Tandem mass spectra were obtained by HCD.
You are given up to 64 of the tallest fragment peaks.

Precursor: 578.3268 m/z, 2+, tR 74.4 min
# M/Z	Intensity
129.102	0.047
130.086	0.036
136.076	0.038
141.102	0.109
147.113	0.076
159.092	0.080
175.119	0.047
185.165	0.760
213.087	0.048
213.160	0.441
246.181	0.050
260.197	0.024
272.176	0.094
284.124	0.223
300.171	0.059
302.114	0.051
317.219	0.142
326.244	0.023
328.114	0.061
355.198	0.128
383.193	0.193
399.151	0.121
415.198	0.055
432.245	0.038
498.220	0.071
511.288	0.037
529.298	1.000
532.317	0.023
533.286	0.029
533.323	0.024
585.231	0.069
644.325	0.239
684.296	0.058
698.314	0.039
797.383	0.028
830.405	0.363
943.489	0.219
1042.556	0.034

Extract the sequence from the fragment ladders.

With a charge of 2+, the precursor at m/z 578.3268 amounts to 1154.639 Da as a neutral molecule.

The y-ion series, read from the C-terminus, with a start of 19.018 (water plus a proton):
y1 147.113: +128.095 = K
y2 246.181: +99.068 = V
y3 317.219: +71.038 = A
y4 432.245: +115.026 = D
y5 529.298: +97.053 = P
y6 644.325: +115.027 = D
y7 830.405: +186.080 = W
y8 943.489: +113.084 = L/I
y9 1042.556: +99.067 = V
Remaining mass between the last y ion and MH+: 113.09 = L/I

For the b series, read from the N-terminus and start from a proton (1.007):
b2 213.160: +212.153 = maybe L/I + V; order not shown
b3 326.244: +113.084 = L/I

Matched peptide: LVIWDPDAVK. Calculated mass: 1154.634 Da. These steps cannot tell L from I.

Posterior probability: 0.99
Matched peaks:
y1-H2O 129.102
y1-NH3 130.086
y1 147.113
immonium W 159.092
a2 185.165
int DP 213.087
b2 213.160
y2 246.181
int IW-CO 272.176
int PDA 284.124
int IW 300.171
int WD 302.114
y3 317.219
b3 326.244
int DPD 328.114
int PDAV 383.193
int DPDA 399.151
int IWD 415.198
y4 432.245
y5-H2O 511.288
y5 529.298
y6 644.325
y7 830.405
y8 943.489
y9 1042.556